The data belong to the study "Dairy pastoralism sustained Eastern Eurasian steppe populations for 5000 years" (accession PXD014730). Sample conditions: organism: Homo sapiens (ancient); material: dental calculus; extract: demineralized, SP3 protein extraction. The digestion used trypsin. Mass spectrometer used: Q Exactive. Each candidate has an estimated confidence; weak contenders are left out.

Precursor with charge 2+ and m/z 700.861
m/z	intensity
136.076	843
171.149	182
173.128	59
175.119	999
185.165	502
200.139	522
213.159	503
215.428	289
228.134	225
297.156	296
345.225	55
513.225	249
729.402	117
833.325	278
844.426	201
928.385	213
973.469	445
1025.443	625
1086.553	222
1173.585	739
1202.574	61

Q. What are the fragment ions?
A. 175.119 -> y1, 200.139 -> a2, 228.134 -> b2, 297.156 -> b3-18, 729.402 -> y6, 844.426 -> y7, 973.469 -> y8, 1086.553 -> y9, 1173.585 -> y10

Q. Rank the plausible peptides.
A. NLSIEDQAQQVR (high)